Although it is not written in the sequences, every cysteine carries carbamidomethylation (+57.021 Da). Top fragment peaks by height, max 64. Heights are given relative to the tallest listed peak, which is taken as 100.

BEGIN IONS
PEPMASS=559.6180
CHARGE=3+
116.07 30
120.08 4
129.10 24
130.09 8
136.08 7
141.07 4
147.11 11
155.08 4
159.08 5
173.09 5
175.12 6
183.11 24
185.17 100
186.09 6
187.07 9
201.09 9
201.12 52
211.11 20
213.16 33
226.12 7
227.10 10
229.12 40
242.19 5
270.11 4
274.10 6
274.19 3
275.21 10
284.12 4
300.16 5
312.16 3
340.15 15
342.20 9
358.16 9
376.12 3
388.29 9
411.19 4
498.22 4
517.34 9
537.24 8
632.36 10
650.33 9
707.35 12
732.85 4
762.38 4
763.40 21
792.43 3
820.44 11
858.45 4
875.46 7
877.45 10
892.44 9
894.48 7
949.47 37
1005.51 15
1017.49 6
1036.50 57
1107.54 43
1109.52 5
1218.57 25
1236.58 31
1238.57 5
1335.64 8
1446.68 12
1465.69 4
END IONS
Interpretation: LVEVEASGEMDELKK [99%]
Modifications: none; Elemental formula: C71H121N17O27S; Precursor mass error: -1.0 ppm; Share of listed intensity explained: 72%; Backbone bonds with an ion: 13 of 14; Protein match: histidine kinase (SMACR_00616, A0A8S8ZHC5); Location: 665-679; Neutral mass: 1675.832 Da; Residues whose order the peaks leave open: L1-V2
Fragment assignments:
| m/z | ion |
|---|---|
| 185.17 | a(2) |
| 1036.50 | y(9) |
| 201.12 | int VE-CO |
| 1107.54 | y(10) |
| 229.12 | int VE |
| 949.47 | y(8) |
| 213.16 | b(2) |
| 1236.58 | y(11) |
| 1218.57 | y(11)-H2O |
| 129.10 | y(1)-H2O |
| 763.40 | y(6) |
| 211.11 | int VE-H2O |
| 340.15 | int EVE-H2O |
| 1446.68 | y(13)-H2O |
| 147.11 | y(1) |
| 275.21 | y(2) |
| 632.36 | y(5) |
| 388.29 | y(3) |
| 517.34 | y(4) |
| 892.44 | y(7) |
| 358.16 | int EVE |
| 342.20 | b(3) |
| 187.07 | int GE |
| 1335.64 | y(12) |
| 130.09 | y(1)-NH3 |
| 274.10 | int SGE |
| 300.16 | int VEA |
| 159.08 | int AS |
| 242.19 | int LK |
| 141.07 | int AS-H2O |
| 732.85 | y(13)++ |
| 376.12 | int EMD |

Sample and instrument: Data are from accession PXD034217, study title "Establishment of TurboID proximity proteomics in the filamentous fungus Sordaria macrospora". This sample is of Sordaria macrospora origin. The sample: material: mycelium; medium: Sordaria Westergaard's medium with 50 nM biotin and 40 mg/L arginine; time: 4 days growth; treatment: biotin boost 10 µM, 30 min; extract: biotin affinity purification (Strep-Tactin). Peptides were produced with trypsin as the protease. Run on Q Exactive HF. Fragment peaks have been charge-reduced to 1+ wherever their charge could be determined.